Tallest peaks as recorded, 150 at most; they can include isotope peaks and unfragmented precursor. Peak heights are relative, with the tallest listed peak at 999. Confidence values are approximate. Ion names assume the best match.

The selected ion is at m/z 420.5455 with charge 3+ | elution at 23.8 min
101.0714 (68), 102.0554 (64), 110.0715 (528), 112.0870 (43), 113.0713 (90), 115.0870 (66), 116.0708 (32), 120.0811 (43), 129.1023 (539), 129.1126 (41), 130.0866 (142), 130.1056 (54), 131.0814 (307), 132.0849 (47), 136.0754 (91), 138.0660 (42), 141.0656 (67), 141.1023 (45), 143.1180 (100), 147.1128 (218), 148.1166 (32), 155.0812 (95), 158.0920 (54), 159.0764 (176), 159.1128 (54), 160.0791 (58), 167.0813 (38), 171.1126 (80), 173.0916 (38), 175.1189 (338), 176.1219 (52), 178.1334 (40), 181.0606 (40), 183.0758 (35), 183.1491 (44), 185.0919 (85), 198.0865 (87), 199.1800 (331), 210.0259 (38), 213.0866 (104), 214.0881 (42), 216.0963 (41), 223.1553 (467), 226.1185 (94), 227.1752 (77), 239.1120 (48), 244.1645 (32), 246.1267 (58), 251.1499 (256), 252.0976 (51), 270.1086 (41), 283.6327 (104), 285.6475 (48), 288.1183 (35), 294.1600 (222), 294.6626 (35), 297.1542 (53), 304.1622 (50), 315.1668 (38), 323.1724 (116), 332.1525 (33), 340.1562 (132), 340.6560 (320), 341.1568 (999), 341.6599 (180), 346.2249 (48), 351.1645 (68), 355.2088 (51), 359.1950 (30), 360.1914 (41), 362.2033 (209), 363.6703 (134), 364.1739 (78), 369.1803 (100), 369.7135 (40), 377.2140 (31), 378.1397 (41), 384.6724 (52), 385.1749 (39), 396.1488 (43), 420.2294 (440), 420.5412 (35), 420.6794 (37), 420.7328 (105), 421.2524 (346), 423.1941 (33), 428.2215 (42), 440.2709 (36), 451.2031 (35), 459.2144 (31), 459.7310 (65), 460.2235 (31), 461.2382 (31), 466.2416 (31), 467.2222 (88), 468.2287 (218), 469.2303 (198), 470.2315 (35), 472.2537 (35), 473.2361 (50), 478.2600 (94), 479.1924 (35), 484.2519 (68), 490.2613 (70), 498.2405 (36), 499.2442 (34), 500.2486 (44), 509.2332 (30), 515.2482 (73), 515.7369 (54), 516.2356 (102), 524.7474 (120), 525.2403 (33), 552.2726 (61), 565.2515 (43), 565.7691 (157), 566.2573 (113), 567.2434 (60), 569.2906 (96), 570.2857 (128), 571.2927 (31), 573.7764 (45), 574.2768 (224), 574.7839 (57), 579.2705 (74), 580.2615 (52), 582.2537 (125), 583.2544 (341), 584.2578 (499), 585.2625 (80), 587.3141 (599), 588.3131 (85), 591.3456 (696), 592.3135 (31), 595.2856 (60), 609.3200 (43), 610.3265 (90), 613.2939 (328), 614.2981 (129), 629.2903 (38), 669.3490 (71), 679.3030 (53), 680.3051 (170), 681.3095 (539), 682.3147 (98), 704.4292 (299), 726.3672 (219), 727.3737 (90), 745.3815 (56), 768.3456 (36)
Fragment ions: 147.1128 y1 +K; 362.2033 y4 +GGT; 490.2613 y5 +Q; 587.3141 y6 +P; 294.1600 y6++; 745.3815 y8 +SA; 288.1183 b3 +EAS; 515.2482 b5 +VQ; 129.1023 y1-H2O; 130.0866 y1-NH3; 116.0708 y2-NH3++; 472.2537 y5-H2O; 473.2361 y5-NH3; 570.2857 y6-NH3; 285.6475 y6-NH3++; 428.2215 y9-H2O++; 183.0758 b2-H2O; 270.1086 b3-H2O; 369.1803 b4-H2O; 102.0554 a1; 173.0916 a2; 101.0714 immonium Q; 130.1056 y1-H2O isotope; 148.1166 y1 isotope; 294.6626 y6++ isotope; 571.2927 y6-NH3 isotope; 588.3131 y6 isotope
Top hit: EASVQSAPQGGTK
Estimated probability: 90%
Competing matches: n/a
Mods: none; Calculated monoisotopic mass: 1258.6153 Da; Mass error: -0.5 ppm; Bonds covered: 6 of 12; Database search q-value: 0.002; Measured neutral mass: 1258.615 Da

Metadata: The material is from Mus musculus. Experimental condition: genotype: wild type; material: kidney; extract: integral membrane fraction (carbonate-extracted); time: adult. Enzyme: trypsin.